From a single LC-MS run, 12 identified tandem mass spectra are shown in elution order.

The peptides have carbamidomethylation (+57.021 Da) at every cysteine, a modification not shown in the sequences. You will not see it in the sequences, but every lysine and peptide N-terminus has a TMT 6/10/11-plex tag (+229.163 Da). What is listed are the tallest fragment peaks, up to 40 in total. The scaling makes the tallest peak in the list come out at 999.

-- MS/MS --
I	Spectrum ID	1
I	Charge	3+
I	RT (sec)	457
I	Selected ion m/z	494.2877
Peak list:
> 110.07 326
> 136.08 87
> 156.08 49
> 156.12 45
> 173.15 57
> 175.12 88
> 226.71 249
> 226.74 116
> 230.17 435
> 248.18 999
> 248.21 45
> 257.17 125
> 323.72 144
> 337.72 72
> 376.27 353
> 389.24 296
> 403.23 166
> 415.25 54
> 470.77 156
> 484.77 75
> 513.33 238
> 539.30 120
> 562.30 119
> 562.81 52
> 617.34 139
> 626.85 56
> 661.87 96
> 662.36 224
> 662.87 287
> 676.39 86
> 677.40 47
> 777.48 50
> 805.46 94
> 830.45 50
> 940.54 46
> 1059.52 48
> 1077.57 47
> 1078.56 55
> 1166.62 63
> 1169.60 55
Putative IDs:
1. LSLDFYHK (confidence 0.90)
Calculated mass: 1479.8491 Da | Share of listed intensity explained: 31% | Measured neutral mass: 1479.841 Da | Order not fixed by the main ion series: L1-F5
Peak identities:
m/z 110.07: immonium H
m/z 136.08: immonium Y
m/z 230.17: whole tag
m/z 257.17: y_2^2
m/z 376.27: y_1
m/z 513.33: y_2
m/z 676.39: y_3
m/z 677.40: y_3+i
m/z 777.48: a_5
m/z 805.46: b_5

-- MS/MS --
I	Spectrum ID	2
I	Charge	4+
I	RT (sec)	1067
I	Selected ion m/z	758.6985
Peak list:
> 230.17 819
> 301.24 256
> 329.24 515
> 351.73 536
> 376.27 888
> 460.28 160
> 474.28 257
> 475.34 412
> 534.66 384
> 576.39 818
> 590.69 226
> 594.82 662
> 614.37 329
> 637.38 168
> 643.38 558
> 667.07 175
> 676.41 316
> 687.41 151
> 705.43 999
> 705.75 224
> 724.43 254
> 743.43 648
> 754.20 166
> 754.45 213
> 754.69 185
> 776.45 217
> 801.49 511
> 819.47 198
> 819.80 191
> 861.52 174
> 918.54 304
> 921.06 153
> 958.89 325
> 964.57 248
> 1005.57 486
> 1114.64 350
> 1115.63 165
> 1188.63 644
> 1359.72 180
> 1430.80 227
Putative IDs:
1. KDGTSPTVKPAASVSGGVETVK (confidence 0.99)
Calculated mass: 3030.7736 Da | Share of listed intensity explained: 76% | Measured neutral mass: 3030.765 Da | Order not fixed by the main ion series: K1-D2, G3-S5, P6-K9, P10-A11
Peak identities:
m/z 230.17: whole tag
m/z 351.73: b_2^2
m/z 376.27: y_1
m/z 474.28: b_5^2
m/z 475.34: y_2
m/z 534.66: b_9^3
m/z 576.39: y_3
m/z 590.69: b_11^3
m/z 614.37: b_12^3
m/z 643.38: b_13^3
m/z 676.41: b_14^3
m/z 687.41: y_4-H2O
m/z 705.43: y_4
m/z 724.43: b_16^3
m/z 743.43: b_17^3
m/z 754.20: prec-H2O^4
m/z 754.45: prec-NH3^4
m/z 754.69: prec-NH3^4+i
m/z 776.45: b_18^3
m/z 801.49: b_9^2
m/z 819.47: b_19^3
m/z 819.80: b_19^3+i
m/z 861.52: y_6
m/z 918.54: y_7
m/z 921.06: b_12^2
m/z 964.57: b_13^2
m/z 1005.57: y_8
m/z 1114.64: b_17^2
m/z 1430.80: y_13

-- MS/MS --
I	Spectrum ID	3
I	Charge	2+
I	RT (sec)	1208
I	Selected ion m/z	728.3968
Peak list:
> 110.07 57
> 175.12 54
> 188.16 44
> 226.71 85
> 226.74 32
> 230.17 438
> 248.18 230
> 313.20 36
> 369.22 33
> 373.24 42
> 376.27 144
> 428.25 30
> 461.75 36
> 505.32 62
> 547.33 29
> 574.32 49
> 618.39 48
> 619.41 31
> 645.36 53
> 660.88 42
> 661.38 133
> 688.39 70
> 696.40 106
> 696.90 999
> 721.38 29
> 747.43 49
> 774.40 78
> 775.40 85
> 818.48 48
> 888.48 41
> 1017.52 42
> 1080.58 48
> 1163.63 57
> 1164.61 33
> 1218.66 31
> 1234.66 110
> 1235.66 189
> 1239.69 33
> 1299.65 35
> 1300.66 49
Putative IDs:
1. M(ox)NFAEIEK (confidence 0.90)
Calculated mass: 1454.7845 Da | Share of listed intensity explained: 29% | Measured neutral mass: 1454.779 Da | Order not fixed by the main ion series: M1-F3
Peak identities:
m/z 230.17: whole tag
m/z 376.27: y_1
m/z 505.32: y_2
m/z 574.32: b_3-CH4SO
m/z 618.39: y_3
m/z 619.41: y_3+i
m/z 645.36: b_4-CH4SO
m/z 696.40: prec-CH4SO^2
m/z 747.43: y_4
m/z 774.40: b_5-CH4SO
m/z 818.48: y_5

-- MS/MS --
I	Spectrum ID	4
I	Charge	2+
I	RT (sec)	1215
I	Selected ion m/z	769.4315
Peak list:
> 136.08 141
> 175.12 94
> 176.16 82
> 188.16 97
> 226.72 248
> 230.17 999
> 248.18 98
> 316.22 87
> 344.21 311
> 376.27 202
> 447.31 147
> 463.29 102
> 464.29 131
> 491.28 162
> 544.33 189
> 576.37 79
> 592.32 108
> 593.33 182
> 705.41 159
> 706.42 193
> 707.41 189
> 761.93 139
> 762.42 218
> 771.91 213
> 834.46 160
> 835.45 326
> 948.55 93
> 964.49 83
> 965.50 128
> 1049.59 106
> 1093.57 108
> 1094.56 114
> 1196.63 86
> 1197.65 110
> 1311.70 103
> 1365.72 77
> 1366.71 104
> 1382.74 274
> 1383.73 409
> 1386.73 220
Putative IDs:
1. NFTLEEQAK (confidence 0.99)
Calculated mass: 1536.8554 Da | Share of listed intensity explained: 34% | Measured neutral mass: 1536.848 Da | Order not fixed by the main ion series: E6-Q7
Peak identities:
m/z 230.17: whole tag
m/z 316.22: a_1
m/z 344.21: b_1
m/z 376.27: y_1
m/z 447.31: y_2
m/z 463.29: a_2
m/z 491.28: b_2
m/z 592.32: b_3
m/z 705.41: b_4
m/z 834.46: b_5

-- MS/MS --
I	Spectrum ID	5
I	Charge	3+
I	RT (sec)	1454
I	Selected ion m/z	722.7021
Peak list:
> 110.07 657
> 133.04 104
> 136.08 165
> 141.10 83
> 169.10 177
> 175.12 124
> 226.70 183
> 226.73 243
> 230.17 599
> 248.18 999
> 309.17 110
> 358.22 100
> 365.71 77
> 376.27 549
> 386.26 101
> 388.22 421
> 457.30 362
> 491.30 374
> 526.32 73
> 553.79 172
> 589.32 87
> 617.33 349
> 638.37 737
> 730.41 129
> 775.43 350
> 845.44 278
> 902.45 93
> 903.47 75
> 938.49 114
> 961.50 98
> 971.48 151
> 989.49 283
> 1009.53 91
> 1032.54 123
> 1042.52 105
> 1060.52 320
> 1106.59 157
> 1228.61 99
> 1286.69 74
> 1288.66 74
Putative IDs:
1. GAVCLDGSAPAYHFDK (confidence 0.99)
Calculated mass: 2165.0981 Da | Share of listed intensity explained: 77% | Measured neutral mass: 2165.084 Da | Order not fixed by the main ion series: G1-A2
Peak identities:
m/z 110.07: immonium H
m/z 133.04: immonium C(cam)
m/z 136.08: immonium Y
m/z 141.10: AP-CO internal
m/z 169.10: AP internal
m/z 230.17: whole tag
m/z 358.22: b_2
m/z 376.27: y_1
m/z 388.22: y_4^2
m/z 457.30: b_3
m/z 491.30: y_2
m/z 553.79: y_7^2
m/z 589.32: y_8^2
m/z 617.33: b_4
m/z 638.37: y_3
m/z 730.41: b_5
m/z 775.43: y_4
m/z 845.44: b_6
m/z 902.45: b_7
m/z 938.49: y_5
m/z 961.50: a_8
m/z 971.48: b_8-H2O
m/z 989.49: b_8
m/z 1009.53: y_6
m/z 1032.54: a_9
m/z 1042.52: b_9-H2O
m/z 1060.52: b_9
m/z 1106.59: y_7
m/z 1228.61: b_11

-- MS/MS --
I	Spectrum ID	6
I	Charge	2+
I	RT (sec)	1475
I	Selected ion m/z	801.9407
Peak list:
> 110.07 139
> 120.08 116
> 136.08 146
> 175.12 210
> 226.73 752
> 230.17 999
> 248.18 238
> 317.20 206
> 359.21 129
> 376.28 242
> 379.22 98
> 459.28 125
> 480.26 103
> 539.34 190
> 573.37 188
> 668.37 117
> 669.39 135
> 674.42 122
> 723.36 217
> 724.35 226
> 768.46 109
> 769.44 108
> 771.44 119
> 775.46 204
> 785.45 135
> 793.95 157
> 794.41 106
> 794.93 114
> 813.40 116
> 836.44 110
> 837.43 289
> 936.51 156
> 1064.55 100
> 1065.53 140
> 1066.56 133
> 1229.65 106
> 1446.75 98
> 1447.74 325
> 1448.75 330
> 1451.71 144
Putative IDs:
1. SYNELVEYK (confidence 0.99)
Calculated mass: 1601.8707 Da | Share of listed intensity explained: 31% | Measured neutral mass: 1601.867 Da | Order not fixed by the main ion series: N3-E4
Peak identities:
m/z 136.08: immonium Y
m/z 230.17: whole tag
m/z 317.20: b_1
m/z 376.28: y_1
m/z 480.26: b_2
m/z 539.34: y_2
m/z 668.37: y_3
m/z 723.36: b_4
m/z 836.44: b_5
m/z 1064.55: b_7

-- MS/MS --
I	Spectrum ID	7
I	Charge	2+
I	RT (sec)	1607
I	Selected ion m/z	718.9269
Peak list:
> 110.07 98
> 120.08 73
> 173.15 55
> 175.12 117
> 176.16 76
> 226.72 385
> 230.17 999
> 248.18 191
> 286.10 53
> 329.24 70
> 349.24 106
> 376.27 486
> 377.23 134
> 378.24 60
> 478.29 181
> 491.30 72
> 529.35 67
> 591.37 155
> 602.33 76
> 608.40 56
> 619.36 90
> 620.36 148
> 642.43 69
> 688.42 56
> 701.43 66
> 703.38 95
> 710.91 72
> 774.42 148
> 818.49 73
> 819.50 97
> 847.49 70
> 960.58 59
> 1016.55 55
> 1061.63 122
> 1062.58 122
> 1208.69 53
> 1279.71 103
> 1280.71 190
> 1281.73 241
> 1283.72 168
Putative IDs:
1. FTLQVQDK (confidence 0.99)
Calculated mass: 1435.8441 Da | Share of listed intensity explained: 41% | Measured neutral mass: 1435.839 Da | Order not fixed by the main ion series: F1-T2, Q4-V5
Peak identities:
m/z 120.08: immonium F
m/z 230.17: whole tag
m/z 349.24: a_1
m/z 376.27: y_1
m/z 478.29: b_2
m/z 491.30: y_2
m/z 591.37: b_3
m/z 602.33: y_3-NH3
m/z 619.36: y_3
m/z 818.49: b_5

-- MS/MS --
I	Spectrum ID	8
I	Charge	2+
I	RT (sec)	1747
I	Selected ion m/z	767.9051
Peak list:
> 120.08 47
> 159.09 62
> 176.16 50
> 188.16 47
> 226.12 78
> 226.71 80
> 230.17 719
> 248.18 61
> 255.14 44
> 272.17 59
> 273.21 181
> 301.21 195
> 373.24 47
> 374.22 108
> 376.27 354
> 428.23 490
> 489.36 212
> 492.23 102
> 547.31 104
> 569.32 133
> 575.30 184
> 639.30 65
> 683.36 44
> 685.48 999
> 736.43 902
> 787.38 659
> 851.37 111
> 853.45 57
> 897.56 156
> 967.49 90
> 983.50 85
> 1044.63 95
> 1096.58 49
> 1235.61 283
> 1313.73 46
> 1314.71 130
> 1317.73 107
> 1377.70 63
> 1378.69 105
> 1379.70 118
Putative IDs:
1. APGNPWPQWPR (confidence 0.90)
Calculated mass: 1533.8044 Da | Share of listed intensity explained: 19% | Measured neutral mass: 1533.796 Da | Order not fixed by the main ion series: P2-N4, P5-W6, P7-W9, P10-R11
Peak identities:
m/z 159.09: immonium W
m/z 230.17: whole tag
m/z 255.14: y_2-NH3
m/z 272.17: y_2
m/z 273.21: a_1
m/z 301.21: b_1
m/z 569.32: b_4
m/z 683.36: y_5

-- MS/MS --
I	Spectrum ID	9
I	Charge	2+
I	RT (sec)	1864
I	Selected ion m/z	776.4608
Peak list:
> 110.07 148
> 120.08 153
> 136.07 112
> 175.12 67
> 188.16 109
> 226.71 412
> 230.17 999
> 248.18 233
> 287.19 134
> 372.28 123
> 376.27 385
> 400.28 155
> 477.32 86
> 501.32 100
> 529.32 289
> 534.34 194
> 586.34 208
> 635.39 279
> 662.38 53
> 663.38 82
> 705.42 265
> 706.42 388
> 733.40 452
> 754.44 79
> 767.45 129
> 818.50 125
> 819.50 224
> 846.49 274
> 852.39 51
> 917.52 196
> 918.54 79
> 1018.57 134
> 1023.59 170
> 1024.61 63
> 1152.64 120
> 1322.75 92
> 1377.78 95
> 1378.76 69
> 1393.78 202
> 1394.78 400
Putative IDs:
1. GLEGFIATGTK (confidence 0.99)
Calculated mass: 1550.9074 Da | Share of listed intensity explained: 71% | Measured neutral mass: 1550.907 Da | Order not fixed by the main ion series: none
Peak identities:
m/z 120.08: immonium F
m/z 230.17: whole tag
m/z 287.19: b_1
m/z 372.28: a_2
m/z 376.27: y_1
m/z 400.28: b_2
m/z 477.32: y_2
m/z 501.32: a_3
m/z 529.32: b_3
m/z 534.34: y_3
m/z 586.34: b_4
m/z 635.39: y_4
m/z 705.42: a_5
m/z 706.42: y_5
m/z 733.40: b_5
m/z 767.45: prec-H2O^2
m/z 818.50: a_6
m/z 819.50: y_6
m/z 846.49: b_6
m/z 917.52: b_7
m/z 918.54: b_7+i
m/z 1018.57: b_8
m/z 1023.59: y_8
m/z 1152.64: y_9

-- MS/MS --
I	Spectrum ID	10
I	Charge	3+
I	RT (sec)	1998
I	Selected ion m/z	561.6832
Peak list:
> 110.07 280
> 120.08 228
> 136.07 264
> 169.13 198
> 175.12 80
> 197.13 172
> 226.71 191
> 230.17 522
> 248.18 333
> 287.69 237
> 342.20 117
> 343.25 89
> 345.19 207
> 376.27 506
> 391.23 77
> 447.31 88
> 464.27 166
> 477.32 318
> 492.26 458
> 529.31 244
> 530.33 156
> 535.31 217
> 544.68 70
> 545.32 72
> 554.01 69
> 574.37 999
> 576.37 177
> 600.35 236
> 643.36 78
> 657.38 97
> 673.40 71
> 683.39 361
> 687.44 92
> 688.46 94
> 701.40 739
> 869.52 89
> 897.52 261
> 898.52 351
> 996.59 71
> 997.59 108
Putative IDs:
1. LADATPVVIPTK (confidence 0.99)
Calculated mass: 1682.0384 Da | Share of listed intensity explained: 56% | Measured neutral mass: 1682.028 Da | Order not fixed by the main ion series: A2-D3, P6-V7
Peak identities:
m/z 169.13: PV-CO internal
m/z 197.13: PV internal
m/z 230.17: whole tag
m/z 287.69: y_3^2
m/z 343.25: b_1
m/z 376.27: y_1
m/z 477.32: y_2
m/z 529.31: b_3
m/z 574.37: y_3
m/z 600.35: b_4
m/z 673.40: a_5
m/z 683.39: b_5-H2O
m/z 701.40: b_5
m/z 869.52: a_7
m/z 897.52: b_7
m/z 996.59: b_8

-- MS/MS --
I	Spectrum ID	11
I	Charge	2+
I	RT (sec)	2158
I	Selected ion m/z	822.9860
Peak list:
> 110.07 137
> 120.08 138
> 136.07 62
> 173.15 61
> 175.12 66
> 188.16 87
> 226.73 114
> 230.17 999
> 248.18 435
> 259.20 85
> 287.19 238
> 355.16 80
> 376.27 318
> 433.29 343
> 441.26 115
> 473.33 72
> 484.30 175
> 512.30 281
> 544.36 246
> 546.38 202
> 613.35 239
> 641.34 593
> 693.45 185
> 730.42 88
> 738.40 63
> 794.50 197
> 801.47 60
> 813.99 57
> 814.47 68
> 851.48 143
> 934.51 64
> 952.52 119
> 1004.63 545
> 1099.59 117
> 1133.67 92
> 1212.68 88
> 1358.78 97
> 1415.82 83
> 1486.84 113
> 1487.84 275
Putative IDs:
1. GPGAEPLTFLGK (confidence 0.99)
Calculated mass: 1643.9652 Da | Share of listed intensity explained: 75% | Measured neutral mass: 1643.957 Da | Order not fixed by the main ion series: P2-G3
Peak identities:
m/z 120.08: immonium F
m/z 230.17: whole tag
m/z 259.20: a_1
m/z 287.19: b_1
m/z 355.16: PGAE internal
m/z 376.27: y_1
m/z 433.29: y_2
m/z 441.26: b_3
m/z 484.30: a_4
m/z 512.30: b_4
m/z 546.38: y_3
m/z 613.35: a_5
m/z 641.34: b_5
m/z 693.45: y_4
m/z 738.40: b_6
m/z 794.50: y_5
m/z 813.99: prec-H2O^2
m/z 814.47: prec-NH3^2
m/z 851.48: b_7
m/z 934.51: b_8-H2O
m/z 952.52: b_8
m/z 1004.63: y_7
m/z 1099.59: b_9
m/z 1133.67: y_8
m/z 1212.68: b_10
m/z 1358.78: y_11

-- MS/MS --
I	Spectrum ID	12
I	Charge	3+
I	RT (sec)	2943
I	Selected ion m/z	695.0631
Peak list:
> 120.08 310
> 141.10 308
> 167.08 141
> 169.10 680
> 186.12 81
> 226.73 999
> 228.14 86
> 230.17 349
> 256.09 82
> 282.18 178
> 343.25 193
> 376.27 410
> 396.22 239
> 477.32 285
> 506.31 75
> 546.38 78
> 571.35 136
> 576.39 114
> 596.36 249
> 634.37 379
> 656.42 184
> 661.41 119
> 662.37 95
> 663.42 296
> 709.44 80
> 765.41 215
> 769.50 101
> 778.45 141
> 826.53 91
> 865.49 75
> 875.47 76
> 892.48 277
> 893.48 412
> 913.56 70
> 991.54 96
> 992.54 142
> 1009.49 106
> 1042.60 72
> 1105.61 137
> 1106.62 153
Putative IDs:
1. ALELLGSEFNAIGYK (confidence 0.98)
Calculated mass: 2082.1767 Da | Share of listed intensity explained: 23% | Measured neutral mass: 2082.167 Da | Order not fixed by the main ion series: A1-L4, F9-A11, G13-Y14
Peak identities:
m/z 120.08: immonium F
m/z 230.17: whole tag
m/z 376.27: y_1
m/z 596.36: y_3
m/z 656.42: b_4
m/z 709.44: y_4
m/z 769.50: b_5
m/z 826.53: b_6
m/z 913.56: b_7
m/z 1042.60: b_8

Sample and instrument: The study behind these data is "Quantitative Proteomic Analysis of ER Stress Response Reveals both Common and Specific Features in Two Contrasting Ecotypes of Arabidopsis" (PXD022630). The sample was obtained from Arabidopsis thaliana. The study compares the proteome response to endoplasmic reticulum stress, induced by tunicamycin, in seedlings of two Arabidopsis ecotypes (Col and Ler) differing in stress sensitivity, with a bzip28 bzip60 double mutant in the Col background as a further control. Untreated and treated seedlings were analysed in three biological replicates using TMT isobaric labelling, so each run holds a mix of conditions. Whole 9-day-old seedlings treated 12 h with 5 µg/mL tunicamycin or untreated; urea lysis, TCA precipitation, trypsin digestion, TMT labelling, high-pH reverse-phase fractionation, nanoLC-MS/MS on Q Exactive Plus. The sample: material: whole seedlings. Proteolytic enzyme: trypsin. The peptide ions were fragmented by HCD.